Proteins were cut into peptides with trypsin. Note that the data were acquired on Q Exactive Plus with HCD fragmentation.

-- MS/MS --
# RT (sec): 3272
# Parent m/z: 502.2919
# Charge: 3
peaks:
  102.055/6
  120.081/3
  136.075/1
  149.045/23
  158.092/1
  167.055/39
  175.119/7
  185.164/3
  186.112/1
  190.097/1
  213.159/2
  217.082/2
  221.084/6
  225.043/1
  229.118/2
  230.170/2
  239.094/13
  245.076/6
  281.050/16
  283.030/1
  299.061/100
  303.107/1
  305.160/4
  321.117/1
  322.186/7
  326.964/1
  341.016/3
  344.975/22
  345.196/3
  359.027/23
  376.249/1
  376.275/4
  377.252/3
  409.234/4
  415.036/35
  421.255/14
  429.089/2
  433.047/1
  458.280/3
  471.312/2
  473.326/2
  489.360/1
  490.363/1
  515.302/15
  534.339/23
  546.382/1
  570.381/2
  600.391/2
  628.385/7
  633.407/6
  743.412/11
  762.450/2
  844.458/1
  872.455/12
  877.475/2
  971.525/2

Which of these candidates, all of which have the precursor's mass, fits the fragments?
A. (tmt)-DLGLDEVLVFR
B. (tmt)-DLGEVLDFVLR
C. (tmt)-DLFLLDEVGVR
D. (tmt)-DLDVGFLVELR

A

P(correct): 99%
Matched peaks: 534.339 -> y4, 515.302 -> b3, 421.255 -> y3, 872.455 -> b6, 743.412 -> b5, 628.385 -> b4, 175.119 -> y1, 322.186 -> y2, 633.407 -> y5, 102.055 -> immonium E, 305.160 -> y2-NH3, 458.280 -> b2, 120.081 -> immonium F, 345.196 -> b1, 600.391 -> a4, 762.450 -> y6, 971.525 -> b7, 230.170 -> cleaved tag, 877.475 -> y7, 158.092 -> y1-NH3, 844.458 -> a6